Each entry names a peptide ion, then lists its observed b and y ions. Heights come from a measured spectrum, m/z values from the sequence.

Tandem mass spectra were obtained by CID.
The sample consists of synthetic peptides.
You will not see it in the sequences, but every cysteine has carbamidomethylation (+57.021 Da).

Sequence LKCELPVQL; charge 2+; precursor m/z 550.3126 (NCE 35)
242.186	10	b_2
260.160	10	y_2
359.229	2	y_3
420.736	3	b_7++
456.282	77	y_4
484.765	100	b_8++
493.771	4	y_8++
531.260	14	b_4
569.366	7	y_5
644.344	77	b_5
741.396	2	b_6
840.465	24	b_7
858.439	10	y_7
968.523	5	b_8
986.534	1	y_8

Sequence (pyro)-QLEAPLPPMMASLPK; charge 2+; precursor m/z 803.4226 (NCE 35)
244.166	2	y_2
354.166	5	b_3
357.250	2	y_3
425.203	13	b_4
444.282	2	y_4
486.256	14	y_9++
515.319	2	y_5
522.256	19	b_5
542.798	1	y_10++
591.325	34	y_11++
626.843	12	y_12++
635.340	31	b_6
646.359	4	y_6
732.393	3	b_7
747.907	3	y_14++
777.400	1	y_7
874.453	3	y_8
960.486	1	b_9
971.505	100	y_9
1084.589	1	y_10
1091.526	2	b_10
1162.563	2	b_11
1181.642	17	y_11
1362.680	3	b_13
1459.732	2	b_14

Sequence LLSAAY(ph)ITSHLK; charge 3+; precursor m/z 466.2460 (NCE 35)
199.132	10	y_3++
227.175	8	b_2
385.245	2	b_4
506.747	3	y_8++
542.265	3	y_9++
585.781	100	y_10++
642.323	10	y_11++

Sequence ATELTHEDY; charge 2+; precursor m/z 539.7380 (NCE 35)
173.092	20	b_2
182.081	40	y_1
297.108	13	y_2
302.135	15	b_3
327.166	2	b_6++
391.688	2	b_7++
415.219	20	b_4
426.151	16	y_3
449.201	70	b_8++
453.696	23	y_7++
504.219	21	y_8++
516.266	39	b_5
563.210	22	y_4
653.325	15	b_6
664.257	67	y_5
777.341	59	y_6
782.368	17	b_7
897.395	100	b_8
906.384	85	y_7
1007.432	3	y_8

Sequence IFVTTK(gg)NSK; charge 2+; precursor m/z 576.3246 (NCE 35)
234.145	5	y_2
261.160	68	b_2
348.188	12	y_3
360.228	15	b_3
396.714	2	y_6++
446.248	38	y_7++
459.756	3	b_7++
461.276	7	b_4
503.272	12	b_8++
519.783	44	y_8++
562.324	3	b_5
590.326	17	y_4
691.373	31	y_5
792.421	85	y_6
804.461	8	b_6
891.489	100	y_7
918.504	4	b_7
1005.536	6	b_8
1038.558	5	y_8

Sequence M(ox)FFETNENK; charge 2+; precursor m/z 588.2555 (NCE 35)
261.156	10	y_2
295.111	27	b_2
390.198	4	y_3
441.204	3	y_7++
442.180	39	b_3
504.241	14	y_4
571.222	32	b_4
605.289	36	y_5
672.270	5	b_5
734.332	62	y_6
786.313	3	b_6
881.400	100	y_7
915.355	12	b_7
1028.468	5	y_8
1029.398	6	b_8

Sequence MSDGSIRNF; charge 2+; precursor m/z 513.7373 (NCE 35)
166.086	5	y_1
219.080	34	b_2
280.129	15	y_2
334.107	20	b_3
347.188	2	y_6++
374.176	5	b_7++
391.128	15	b_4
404.701	10	y_7++
431.198	46	b_8++
436.230	46	y_3
448.217	17	y_8++
478.160	20	b_5
549.314	41	y_4
591.244	10	b_6
636.346	24	y_5
693.368	41	y_6
747.345	44	b_7
808.395	100	y_7
861.388	15	b_8
895.427	51	y_8

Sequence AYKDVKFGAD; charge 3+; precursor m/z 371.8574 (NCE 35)
134.045	48	y_1
205.082	11	y_2
235.108	24	b_2
239.618	6	b_4++
269.137	4	y_5++
289.153	7	b_5++
318.671	19	y_6++
353.200	33	b_6++
363.203	20	b_3
409.172	28	y_4
426.734	6	b_7++
440.232	31	y_8++
455.245	33	b_8++
478.230	15	b_4
490.764	100	b_9++
521.764	30	y_9++
537.267	15	y_5
577.298	56	b_5
636.335	2	y_6

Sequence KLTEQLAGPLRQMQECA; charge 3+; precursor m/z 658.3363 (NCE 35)
250.086	8	y_2
343.234	1	b_3
379.128	8	y_3
392.732	2	b_7++
421.243	2	b_8++
472.277	1	b_4
507.187	7	y_4
526.311	3	b_10++
566.766	6	y_9++
595.276	8	y_10++
600.335	4	b_5
604.362	21	b_11++
630.795	6	y_11++
638.227	4	y_5
668.391	3	b_12++
713.419	3	b_6
733.911	37	b_13++
751.366	1	y_13++
766.286	5	y_6
784.456	5	b_7
797.940	92	b_14++
841.478	5	b_8
862.462	100	b_15++
866.411	3	y_15++
922.387	7	y_7
938.531	4	b_9
942.477	24	b_16++

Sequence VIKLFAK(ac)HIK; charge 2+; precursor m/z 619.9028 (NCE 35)
213.160	3	b_2
260.197	4	y_2
341.255	7	b_3
393.237	1	y_6++
397.256	10	y_3
421.779	1	b_7++
449.779	6	y_7++
454.339	25	b_4
490.308	11	b_8++
513.827	100	y_8++
546.850	14	b_9++
567.361	12	y_4
570.369	13	y_9++
601.407	36	b_5
638.398	25	y_5
672.444	5	b_6
785.467	69	y_6
842.550	8	b_7
898.551	62	y_7
979.609	11	b_8
1026.646	18	y_8
1092.693	15	b_9

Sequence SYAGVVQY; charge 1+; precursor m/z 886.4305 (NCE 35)
310.140	10	y_2
322.140	2	b_3
379.161	6	b_4
409.208	30	y_3
478.230	52	b_5
508.277	3	y_4
565.298	10	y_5
577.298	83	b_6
636.335	45	y_6
705.357	100	b_7

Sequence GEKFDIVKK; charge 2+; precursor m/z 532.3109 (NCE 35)
187.071	2	b_2
231.621	1	b_4++
275.208	16	y_2
315.166	6	b_3
374.276	11	y_3
375.231	3	y_6++
439.279	100	y_7++
459.258	5	b_8++
462.235	17	b_4
487.360	40	y_4
503.800	9	y_8++
577.262	35	b_5
602.387	31	y_5
690.346	19	b_6
749.456	88	y_6
789.414	59	b_7
877.551	17	y_7
917.509	46	b_8

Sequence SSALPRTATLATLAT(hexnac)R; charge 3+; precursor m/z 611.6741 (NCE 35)
175.119	5	y_1
240.127	1	y_2++
246.108	7	b_3
275.645	35	y_3++
332.187	3	y_4++
357.201	2	b_7++
359.193	27	b_4
392.719	6	b_8++
418.230	5	y_6++
443.243	18	b_9++
456.245	5	b_5
474.772	4	y_7++
479.246	6	y_2
499.785	40	b_10++
525.295	4	y_8++
535.304	95	b_11++
550.283	9	y_3
560.814	2	y_9++
585.828	39	b_12++
642.370	29	b_13++
663.367	2	y_4
677.888	39	b_14++
713.394	9	b_7
737.915	100	y_12++
764.415	24	y_5
784.431	6	b_8
794.457	6	y_13++
829.952	47	b_15++
835.452	29	y_6
873.491	1	y_15++
885.479	9	b_9
948.536	6	y_7
998.563	1	b_10
1049.584	6	y_8
1069.600	3	b_11
1170.648	9	b_12
1283.732	10	b_13
1354.769	17	b_14

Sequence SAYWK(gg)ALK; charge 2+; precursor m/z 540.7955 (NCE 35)
159.076	2	b_2
260.197	6	y_2
322.140	9	b_3
331.234	12	y_3
380.229	1	y_5++
411.201	6	b_6++
461.761	100	y_6++
497.279	4	y_7++
508.219	21	b_4
573.372	24	y_4
750.357	7	b_5
759.451	33	y_5
821.394	9	b_6
922.515	17	y_6
934.478	20	b_7